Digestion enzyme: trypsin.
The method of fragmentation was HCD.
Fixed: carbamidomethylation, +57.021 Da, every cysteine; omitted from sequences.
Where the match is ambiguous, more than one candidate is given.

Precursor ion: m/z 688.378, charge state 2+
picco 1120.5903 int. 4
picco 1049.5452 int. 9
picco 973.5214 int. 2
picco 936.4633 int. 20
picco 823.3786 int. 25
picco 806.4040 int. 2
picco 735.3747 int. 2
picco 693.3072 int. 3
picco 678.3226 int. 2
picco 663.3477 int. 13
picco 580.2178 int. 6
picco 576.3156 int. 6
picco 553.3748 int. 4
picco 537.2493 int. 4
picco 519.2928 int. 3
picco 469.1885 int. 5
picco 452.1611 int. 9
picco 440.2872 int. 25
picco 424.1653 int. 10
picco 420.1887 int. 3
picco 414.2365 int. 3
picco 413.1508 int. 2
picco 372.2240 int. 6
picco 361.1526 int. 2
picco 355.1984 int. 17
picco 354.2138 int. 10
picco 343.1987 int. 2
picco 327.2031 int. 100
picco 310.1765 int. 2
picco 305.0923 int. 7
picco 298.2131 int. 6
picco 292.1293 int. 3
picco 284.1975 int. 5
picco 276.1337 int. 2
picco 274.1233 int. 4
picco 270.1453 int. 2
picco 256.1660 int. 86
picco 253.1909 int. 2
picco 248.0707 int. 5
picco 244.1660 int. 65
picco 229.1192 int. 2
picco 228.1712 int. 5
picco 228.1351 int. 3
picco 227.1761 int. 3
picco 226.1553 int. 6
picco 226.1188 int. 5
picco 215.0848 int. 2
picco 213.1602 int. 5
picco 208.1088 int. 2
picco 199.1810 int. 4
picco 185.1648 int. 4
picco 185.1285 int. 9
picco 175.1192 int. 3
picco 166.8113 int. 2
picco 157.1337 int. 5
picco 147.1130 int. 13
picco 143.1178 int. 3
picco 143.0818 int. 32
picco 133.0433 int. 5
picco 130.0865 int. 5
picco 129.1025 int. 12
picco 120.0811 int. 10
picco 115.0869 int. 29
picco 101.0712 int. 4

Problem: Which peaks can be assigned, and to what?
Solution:
imm Q: 101.0712
a1: 115.0869
imm F: 120.0811
y1-18: 129.1025
y1-17: 130.0865
imm C(cam): 133.0433
b1: 143.0818
y1: 147.1130
int(LA-28): 157.1337
int(LA): 185.1285
int(LL-28): 199.1810
int(QP): 226.1188
y2-18: 226.1553
int(LL): 227.1761
a2: 228.1712
y2: 244.1660
int(CS): 248.0707
b2: 256.1660
int(LC): 274.1233
int(FQ): 276.1337
int(SGF): 292.1293
int(LAL): 298.2131
int(CSG): 305.0923
b3: 327.2031
y3-18: 354.2138
y3-17: 355.1984
int(LCS): 361.1526
y3: 372.2240
int(SGFQ): 420.1887
b4: 440.2872
int(CSGF): 452.1611
y4: 519.2928
b5: 553.3748
y5: 576.3156
y6: 663.3477
y7: 823.3786
y8: 936.4633
y9: 1049.5452
y10: 1120.5903

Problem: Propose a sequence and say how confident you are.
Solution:
* (+43.01)-VLALLCSGFQPK (99%)

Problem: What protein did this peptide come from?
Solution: T-cell surface glycoprotein CD5 (CD5, P06127), residues 262 to 273.